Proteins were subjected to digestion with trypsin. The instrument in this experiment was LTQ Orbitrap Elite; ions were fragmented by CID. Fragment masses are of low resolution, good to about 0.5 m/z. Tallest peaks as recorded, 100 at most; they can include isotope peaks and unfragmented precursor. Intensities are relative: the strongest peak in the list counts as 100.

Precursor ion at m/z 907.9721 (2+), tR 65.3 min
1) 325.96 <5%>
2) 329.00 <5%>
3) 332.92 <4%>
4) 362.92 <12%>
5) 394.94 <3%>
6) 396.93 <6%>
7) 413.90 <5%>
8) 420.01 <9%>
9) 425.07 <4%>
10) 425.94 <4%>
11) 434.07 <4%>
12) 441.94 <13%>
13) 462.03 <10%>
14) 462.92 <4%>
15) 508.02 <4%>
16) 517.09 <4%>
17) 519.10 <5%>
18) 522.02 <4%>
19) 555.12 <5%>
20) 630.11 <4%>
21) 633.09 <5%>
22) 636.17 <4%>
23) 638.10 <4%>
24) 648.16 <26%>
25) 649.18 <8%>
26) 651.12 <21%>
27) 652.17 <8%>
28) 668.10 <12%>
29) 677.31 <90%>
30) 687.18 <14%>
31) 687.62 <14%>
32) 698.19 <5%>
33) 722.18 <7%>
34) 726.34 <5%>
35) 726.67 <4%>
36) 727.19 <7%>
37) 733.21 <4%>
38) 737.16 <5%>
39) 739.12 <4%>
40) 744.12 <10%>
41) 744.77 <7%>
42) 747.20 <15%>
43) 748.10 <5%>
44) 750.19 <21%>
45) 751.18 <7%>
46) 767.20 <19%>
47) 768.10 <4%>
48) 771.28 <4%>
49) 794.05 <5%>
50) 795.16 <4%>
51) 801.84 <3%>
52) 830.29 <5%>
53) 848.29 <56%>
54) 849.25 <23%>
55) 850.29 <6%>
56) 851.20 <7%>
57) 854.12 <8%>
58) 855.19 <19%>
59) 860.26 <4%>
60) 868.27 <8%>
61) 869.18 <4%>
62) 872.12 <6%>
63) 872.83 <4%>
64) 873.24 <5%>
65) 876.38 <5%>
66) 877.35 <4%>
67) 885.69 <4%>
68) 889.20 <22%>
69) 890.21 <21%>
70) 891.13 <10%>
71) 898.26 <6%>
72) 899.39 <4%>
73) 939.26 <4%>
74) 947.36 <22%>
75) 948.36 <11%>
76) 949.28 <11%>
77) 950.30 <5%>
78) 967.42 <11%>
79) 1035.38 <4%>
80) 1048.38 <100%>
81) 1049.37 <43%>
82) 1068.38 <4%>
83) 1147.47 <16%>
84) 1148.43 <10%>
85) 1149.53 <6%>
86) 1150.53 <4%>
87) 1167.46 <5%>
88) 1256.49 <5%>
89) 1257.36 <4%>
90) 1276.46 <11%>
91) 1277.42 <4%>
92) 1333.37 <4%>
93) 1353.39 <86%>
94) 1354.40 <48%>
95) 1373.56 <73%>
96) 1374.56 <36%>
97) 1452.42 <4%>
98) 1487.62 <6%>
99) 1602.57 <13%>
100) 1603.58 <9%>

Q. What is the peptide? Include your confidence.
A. {"LVDNPEVTVTVEVSDAK": "99%"}

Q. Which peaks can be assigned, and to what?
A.
332.92 y3
420.01 y4
519.10 y5
648.16 y6
747.20 y7
848.29 y8
947.36 y9
1048.38 y10
1147.47 y11
1276.46 y12
1373.56 y13
687.18 y13^2
1487.62 y14
744.12 y14^2
1602.57 y15
801.84 y15^2
441.94 b4
668.10 b6
767.20 b7
868.27 b8
967.42 b9
1068.38 b10
1167.46 b11
630.11 y6-18
830.29 y8-18
425.07 b4-17
522.02 b5-17
651.12 b6-17
750.19 b7-17
949.28 b9-18
649.18 y6 13C
652.17 b6-17 13C
748.10 y7 13C
751.18 b7-17 13C
768.10 b7 13C
849.25 y8 13C
869.18 b8 13C
948.36 y9 13C
1049.37 y10 13C
1148.43 y11 13C
1277.42 y12 13C
1374.56 y13 13C
1603.58 y15 13C

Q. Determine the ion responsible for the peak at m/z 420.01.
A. m/z 420.01 is assigned as y4, that is, the last 4 residues (SDAK), charge 1+.